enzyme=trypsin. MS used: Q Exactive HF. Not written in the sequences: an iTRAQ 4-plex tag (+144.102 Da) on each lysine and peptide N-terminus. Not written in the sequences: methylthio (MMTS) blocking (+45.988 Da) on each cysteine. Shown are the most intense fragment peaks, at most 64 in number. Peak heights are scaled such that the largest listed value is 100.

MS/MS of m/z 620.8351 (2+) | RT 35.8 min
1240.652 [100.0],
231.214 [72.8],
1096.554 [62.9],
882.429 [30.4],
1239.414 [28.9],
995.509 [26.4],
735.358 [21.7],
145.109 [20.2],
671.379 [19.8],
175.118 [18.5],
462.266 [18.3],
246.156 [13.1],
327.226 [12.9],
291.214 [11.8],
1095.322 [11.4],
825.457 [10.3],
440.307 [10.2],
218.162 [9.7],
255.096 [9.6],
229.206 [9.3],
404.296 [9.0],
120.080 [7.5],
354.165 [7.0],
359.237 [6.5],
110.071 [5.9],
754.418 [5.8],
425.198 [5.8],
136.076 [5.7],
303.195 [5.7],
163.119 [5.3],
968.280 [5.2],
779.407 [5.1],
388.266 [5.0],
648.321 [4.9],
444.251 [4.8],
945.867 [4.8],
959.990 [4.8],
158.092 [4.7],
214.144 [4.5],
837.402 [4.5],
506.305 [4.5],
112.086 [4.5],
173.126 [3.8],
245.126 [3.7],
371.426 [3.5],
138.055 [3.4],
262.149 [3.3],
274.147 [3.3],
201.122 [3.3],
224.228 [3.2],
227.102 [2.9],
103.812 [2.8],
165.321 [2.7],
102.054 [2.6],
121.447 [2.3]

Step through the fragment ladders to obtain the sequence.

Precursor (2+) at m/z 620.8351: neutral mass 1239.656 Da.

In the y series, reading runs from the C-terminus and begins at water plus a proton (19.018):
y1 175.118: +156.100 = R
y2 262.149: +87.031 = S
y4 462.266: +200.117 = a gap, perhaps L/I + S, or T + V
y6 648.321: +186.055 = a gap, perhaps A + D, or E + G
y7 735.358: +87.037 = S
y8 882.429: +147.071 = F
y9 995.509: +113.080 = L/I
Last y ion to MH+: 245.15 = T with the terminal +144.10

b series | from N-terminus | start H+ (1.007):
b1 246.156: +245.149 = T with the terminal +144.10
b2 359.237: +113.081 = L/I
b3 506.305: +147.068 = F
b ion 779.407: +273.102 = a gap, perhaps S + W

Partial sequence: TLFS{186.055}{200.117}SR. Each L may be isoleucine.

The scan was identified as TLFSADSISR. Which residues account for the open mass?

186.055 = AD (calculated 186.064)
200.117 = SI (calculated 200.116)
Its calculated mass is 1239.658 Da, and the precursor gives 1239.656.

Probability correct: 0.99
Peak labels: 175.12: y1, 262.15: y2, 462.27: y4, 648.32: y6, 735.36: y7, 882.43: y8, 995.51: y9, 246.16: b1, 359.24: b2, 506.31: b3, 779.41: b6, 158.09: y1-NH3, 245.13: y2-NH3, 444.25: y4-H2O, 218.16: a1, 1240.65: precursor, 112.09: imm R-NH3, 120.08: imm F, 145.11: tag ion